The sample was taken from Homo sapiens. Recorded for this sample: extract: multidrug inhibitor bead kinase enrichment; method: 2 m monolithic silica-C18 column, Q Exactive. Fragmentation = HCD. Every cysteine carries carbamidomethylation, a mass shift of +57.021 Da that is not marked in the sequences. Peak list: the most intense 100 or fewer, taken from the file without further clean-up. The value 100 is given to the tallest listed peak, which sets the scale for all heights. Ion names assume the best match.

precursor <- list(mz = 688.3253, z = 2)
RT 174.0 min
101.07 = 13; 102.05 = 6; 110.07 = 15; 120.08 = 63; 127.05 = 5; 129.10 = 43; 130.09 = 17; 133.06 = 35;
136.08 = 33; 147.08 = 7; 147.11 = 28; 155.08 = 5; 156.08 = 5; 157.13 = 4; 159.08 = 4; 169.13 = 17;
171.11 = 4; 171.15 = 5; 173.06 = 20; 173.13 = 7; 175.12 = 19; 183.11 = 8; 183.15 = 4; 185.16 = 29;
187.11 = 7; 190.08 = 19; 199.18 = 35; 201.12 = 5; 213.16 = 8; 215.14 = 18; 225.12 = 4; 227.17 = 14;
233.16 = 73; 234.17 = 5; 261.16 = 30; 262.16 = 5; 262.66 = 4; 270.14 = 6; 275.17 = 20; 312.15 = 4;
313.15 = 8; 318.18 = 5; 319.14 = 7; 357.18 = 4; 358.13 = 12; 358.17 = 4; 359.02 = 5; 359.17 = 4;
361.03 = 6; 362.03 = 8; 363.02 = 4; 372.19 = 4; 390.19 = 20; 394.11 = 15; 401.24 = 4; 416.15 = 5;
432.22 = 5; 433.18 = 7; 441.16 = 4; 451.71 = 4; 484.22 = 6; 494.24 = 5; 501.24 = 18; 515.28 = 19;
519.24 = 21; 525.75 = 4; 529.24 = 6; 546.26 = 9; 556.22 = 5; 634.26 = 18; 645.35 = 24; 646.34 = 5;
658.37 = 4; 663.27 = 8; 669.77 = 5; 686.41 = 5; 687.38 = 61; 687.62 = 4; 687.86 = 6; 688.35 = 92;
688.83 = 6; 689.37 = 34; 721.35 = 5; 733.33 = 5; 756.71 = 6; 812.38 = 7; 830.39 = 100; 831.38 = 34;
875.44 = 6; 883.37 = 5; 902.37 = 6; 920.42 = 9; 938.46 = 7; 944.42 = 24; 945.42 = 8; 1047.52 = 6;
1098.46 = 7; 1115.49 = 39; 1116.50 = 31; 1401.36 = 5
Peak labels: 147.11 is y1, 275.17 is y3, 390.19 is y4, 519.24 is y5, 634.26 is y6, 733.33 is y7, 830.39 is y8, 944.42 is y9, 1115.49 is y11, 261.16 is b2, 318.18 is b3, 432.22 is b4, 546.26 is b5, 129.10 is y1-18, 130.09 is y1-17, 201.12 is y2-17, 372.19 is y4-18, 358.17 is y7-18^2+, 812.38 is y8-18, 1098.46 is y11-17, 529.24 is b5-17, 233.16 is a2, 173.06 is N(deam)G internal, 312.15 is PVD internal, 319.14 is FGN internal, 433.18 is FGNN internal, 556.22 is PVDEN(deam) internal, 102.05 is imm E, 120.08 is imm F, 234.17 is a2 iso1, 262.16 is b2 iso1, 831.38 is y8 iso1, 945.42 is y9 iso1, 1116.50 is y11 iso1
Candidate sequences:
1. IFGNNPVDEN(deam)GAK | high, 99%
Mods: deamidation on N10
Chemical formula: C59H90N16O22
Calculated monoisotopic mass: 1374.6416 Da
Mass error: -4.0 ppm
Share of listed intensity explained: 47%
Bonds covered: 10 of 12
Protein match: Mitochondrial import inner membrane translocase subunit TIM50 (TIMM50, Q3ZCQ8)
Protein positions: 85-97
Precursor neutral mass: 1374.636 Da
Order not shown by the fragments: I1-F2, G11-A12